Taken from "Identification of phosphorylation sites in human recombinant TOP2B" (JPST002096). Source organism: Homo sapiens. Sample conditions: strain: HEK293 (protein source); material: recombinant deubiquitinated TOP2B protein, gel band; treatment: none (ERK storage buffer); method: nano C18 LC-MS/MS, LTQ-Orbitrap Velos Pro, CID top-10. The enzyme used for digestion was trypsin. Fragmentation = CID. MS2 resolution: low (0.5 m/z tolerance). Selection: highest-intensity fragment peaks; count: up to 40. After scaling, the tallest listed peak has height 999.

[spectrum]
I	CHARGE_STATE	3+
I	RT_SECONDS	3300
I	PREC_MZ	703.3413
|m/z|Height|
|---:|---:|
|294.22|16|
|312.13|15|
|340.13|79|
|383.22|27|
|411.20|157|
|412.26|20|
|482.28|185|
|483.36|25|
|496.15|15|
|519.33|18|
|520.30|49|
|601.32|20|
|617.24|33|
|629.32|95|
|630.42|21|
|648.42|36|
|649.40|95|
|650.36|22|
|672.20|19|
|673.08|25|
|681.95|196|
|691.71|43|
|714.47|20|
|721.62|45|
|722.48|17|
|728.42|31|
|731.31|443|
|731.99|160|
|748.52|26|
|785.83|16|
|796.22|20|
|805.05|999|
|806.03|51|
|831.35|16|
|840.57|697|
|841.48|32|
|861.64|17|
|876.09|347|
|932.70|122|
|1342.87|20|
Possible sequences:
- EDLAAFVEELDKVESQ[+0.9840]ER (90%)
Modifications: deamidation on Q16
Calculated monoisotopic mass: 2106.9957 Da
Mass error: +3.0 ppm
Bond coverage: 9 of 17
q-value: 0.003
Protein's organism: Homo sapiens
Fragment assignments:
340.13 → b_3-H2O+
411.20 → b_4-H2O+
412.26 → b_4-H2O+ isotope
482.28 → b_5-H2O+ or y_12-H2O+++
520.30 → y_4+
629.32 → b_6-H2O+
630.42 → b_6-H2O+ isotope
649.40 → y_5+
650.36 → y_5+ isotope
681.95 → y_11++
721.62 → b_13-H2O++
728.42 → b_7-H2O+
731.31 → y_12++
748.52 → y_6+
805.05 → y_13++
840.57 → y_14++
876.09 → y_15++
932.70 → y_16++
1342.87 → b_12-H2O+